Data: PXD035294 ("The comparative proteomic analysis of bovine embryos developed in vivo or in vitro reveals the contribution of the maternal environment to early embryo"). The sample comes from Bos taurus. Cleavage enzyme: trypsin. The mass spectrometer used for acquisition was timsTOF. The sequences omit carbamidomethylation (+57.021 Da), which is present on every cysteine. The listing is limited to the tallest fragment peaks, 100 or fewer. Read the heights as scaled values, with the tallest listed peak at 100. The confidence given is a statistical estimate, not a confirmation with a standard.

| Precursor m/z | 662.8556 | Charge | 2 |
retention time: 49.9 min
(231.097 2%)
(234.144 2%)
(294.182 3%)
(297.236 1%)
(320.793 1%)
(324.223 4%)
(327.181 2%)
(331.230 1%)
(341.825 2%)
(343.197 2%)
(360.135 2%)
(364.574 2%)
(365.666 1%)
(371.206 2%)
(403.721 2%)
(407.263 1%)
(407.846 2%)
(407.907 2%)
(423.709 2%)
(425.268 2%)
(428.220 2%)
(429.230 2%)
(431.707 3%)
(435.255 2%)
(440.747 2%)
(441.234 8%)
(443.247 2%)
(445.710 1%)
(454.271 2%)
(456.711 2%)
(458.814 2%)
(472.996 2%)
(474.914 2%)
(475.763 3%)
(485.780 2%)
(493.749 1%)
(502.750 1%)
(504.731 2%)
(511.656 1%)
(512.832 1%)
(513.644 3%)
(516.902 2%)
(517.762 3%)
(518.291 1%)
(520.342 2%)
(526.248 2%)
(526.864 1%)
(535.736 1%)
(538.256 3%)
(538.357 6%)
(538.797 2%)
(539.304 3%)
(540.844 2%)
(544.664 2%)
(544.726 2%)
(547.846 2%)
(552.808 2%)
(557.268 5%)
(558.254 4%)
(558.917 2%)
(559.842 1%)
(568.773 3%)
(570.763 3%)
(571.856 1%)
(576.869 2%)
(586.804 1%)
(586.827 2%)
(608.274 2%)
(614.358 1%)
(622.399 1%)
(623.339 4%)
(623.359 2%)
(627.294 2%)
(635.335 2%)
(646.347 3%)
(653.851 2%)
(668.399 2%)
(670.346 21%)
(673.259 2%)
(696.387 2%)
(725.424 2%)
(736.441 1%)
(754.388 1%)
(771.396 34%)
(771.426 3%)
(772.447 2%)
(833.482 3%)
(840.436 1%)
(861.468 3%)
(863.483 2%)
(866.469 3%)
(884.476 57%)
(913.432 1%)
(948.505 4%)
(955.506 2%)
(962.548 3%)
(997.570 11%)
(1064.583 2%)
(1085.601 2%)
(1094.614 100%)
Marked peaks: y2 = 234.144 | y3 = 371.206 | y4 = 428.220 | y5 = 557.268 | y6 = 670.346 | y7 = 771.396 | y8 = 884.476 | y9 = 997.570 | y10 = 1094.614 | b2 = 231.097 | b4 = 441.234 | y8-H2O = 866.469 | y10-NH3++ = 539.304 | precursor-H2O++ = 653.851 | internal PIITL = 538.357
Assignment: TEPIITLEGHSK
Assignment confidence: secure, 99%
Mods: none
Theoretical neutral mass: 1323.7034 Da
Precursor error: -5.1 ppm
Matched intensity: 60%
Residues the ladder does not order: T1-E2, S11-K12